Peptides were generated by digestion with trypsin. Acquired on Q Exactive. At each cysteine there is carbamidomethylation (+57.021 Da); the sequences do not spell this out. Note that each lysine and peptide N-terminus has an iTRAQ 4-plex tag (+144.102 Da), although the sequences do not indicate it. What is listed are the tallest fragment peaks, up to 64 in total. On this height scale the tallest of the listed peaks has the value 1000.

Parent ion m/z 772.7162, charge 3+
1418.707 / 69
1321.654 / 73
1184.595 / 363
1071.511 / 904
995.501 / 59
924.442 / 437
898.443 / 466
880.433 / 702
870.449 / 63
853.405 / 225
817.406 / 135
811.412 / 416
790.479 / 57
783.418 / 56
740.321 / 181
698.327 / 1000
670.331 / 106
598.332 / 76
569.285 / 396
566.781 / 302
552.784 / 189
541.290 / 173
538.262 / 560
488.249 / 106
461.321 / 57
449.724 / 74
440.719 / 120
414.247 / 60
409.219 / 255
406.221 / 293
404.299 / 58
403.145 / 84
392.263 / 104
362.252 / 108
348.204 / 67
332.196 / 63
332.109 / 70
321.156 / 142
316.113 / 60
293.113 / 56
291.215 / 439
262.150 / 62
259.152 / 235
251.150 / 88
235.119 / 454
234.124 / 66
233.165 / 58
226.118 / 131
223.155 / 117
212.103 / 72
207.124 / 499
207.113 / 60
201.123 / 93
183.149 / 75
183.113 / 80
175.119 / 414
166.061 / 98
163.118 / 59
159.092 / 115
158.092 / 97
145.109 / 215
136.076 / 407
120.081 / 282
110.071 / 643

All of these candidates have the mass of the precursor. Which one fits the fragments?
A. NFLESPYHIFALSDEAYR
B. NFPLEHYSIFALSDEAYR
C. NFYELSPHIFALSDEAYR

Option C.

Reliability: very strong
Peaks accounted for: 698.327 -> b4, 1071.511 -> y9, 880.433 -> b6-18, 110.071 -> H immonium, 538.262 -> y4, 207.124 -> internal PH-28, 898.443 -> b6, 235.119 -> internal PH, 924.442 -> y8, 811.412 -> b5, 175.119 -> y1, 136.076 -> Y immonium, 569.285 -> b3, 1184.595 -> y10, 566.781 -> b8^2+, 406.221 -> b2, 120.081 -> F immonium, 409.219 -> y3, 259.152 -> b1, 853.405 -> y7, 145.109 -> tag ion, 740.321 -> y6, 541.290 -> a3, 321.156 -> y2-17, 223.155 -> internal HI-28, 670.331 -> a4, 158.092 -> y1-17, 201.123 -> internal LS, 251.150 -> internal HI, 403.145 -> internal SDEA, 183.113 -> internal LS-18, 1321.654 -> y11, 332.109 -> internal SDE, 1418.707 -> y12, 348.204 -> internal PHI, 332.196 -> internal IFA, 870.449 -> a6, 316.113 -> internal DEA, 995.501 -> b7, 293.113 -> internal YE, 783.418 -> a5